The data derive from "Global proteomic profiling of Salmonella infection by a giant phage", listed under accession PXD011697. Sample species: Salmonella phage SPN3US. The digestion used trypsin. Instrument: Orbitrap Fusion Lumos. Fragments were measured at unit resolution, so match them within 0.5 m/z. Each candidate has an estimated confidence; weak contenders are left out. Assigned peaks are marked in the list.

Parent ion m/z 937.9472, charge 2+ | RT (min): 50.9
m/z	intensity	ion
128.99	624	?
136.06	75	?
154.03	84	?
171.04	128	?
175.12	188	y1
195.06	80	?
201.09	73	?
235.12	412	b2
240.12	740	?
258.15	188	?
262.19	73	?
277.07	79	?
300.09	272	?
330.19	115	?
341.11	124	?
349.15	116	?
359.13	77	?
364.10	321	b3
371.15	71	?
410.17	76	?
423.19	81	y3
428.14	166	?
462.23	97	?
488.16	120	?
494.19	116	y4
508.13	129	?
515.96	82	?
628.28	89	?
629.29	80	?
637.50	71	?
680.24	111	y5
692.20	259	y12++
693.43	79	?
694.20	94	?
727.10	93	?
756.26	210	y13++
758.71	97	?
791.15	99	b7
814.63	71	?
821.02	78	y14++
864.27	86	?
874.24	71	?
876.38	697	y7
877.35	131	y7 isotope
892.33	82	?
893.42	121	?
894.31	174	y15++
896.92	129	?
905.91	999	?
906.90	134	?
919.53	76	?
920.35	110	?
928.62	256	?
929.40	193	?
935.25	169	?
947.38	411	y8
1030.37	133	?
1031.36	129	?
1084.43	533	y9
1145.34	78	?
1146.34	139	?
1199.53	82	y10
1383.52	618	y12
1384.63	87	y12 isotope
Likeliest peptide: SM(ox)EKPSDHAPVWATFR - confident
Theoretical neutral mass: 1873.8781 Da; Precursor error: +0.9 ppm; Explained intensity: 39%; Backbone bonds with an ion: 12 of 15; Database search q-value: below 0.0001; Observed mass: 1873.880 Da; Order not shown by the fragments: P5-S6, P10-V11, T14-F15